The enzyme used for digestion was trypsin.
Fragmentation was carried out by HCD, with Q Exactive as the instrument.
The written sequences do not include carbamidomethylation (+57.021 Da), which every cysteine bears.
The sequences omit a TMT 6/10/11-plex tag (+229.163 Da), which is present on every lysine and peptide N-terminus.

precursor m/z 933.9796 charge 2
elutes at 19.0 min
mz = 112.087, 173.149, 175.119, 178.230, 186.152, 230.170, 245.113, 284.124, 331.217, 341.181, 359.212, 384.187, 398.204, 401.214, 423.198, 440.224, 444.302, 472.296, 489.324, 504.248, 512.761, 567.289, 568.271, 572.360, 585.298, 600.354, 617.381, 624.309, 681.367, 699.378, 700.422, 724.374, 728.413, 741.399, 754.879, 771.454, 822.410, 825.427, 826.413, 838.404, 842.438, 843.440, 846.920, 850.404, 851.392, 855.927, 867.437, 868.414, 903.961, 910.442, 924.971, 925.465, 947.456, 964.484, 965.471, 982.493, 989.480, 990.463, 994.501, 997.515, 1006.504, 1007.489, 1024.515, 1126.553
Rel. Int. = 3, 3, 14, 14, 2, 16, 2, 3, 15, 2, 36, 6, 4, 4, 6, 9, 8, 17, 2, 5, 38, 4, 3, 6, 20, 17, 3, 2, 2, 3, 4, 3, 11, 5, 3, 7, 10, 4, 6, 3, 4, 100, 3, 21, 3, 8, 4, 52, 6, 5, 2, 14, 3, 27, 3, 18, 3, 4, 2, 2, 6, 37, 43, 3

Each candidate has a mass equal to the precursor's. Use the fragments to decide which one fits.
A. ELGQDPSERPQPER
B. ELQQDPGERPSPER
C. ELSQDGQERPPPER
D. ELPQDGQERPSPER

The answer is B.

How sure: near certain
Annotated peaks: 175.119 is y1 | 401.214 is y3 | 585.298 is y5 | 741.399 is y6 | 1024.515 is y9 | 512.761 is y9^2 | 754.879 is y13^2 | 359.212 is b1 | 472.296 is b2 | 600.354 is b3 | 728.413 is b4 | 843.440 is b5 | 997.515 is b7 | 1126.553 is b8 | 846.920 is b13^2 | 384.187 is y3-NH3 | 567.289 is y5-H2O | 568.271 is y5-NH3 | 724.374 is y6-NH3 | 910.442 is y8-NH3 | 1006.504 is y9-H2O | 1007.489 is y9-NH3 | 504.248 is y9-NH3^2 | 825.427 is b5-H2O | 826.413 is b5-NH3 | 838.404 is b13-NH3^2 | 331.217 is a1 | 444.302 is a2 | 572.360 is a3 | 700.422 is a4 | 924.971 is parent-H2O^2 | 925.465 is parent-NH3^2 | 284.124 is int PGE | 440.224 is int PGER | 624.309 is int PGERPS | 112.087 is immonium R-NH3 | 230.170 is tag ion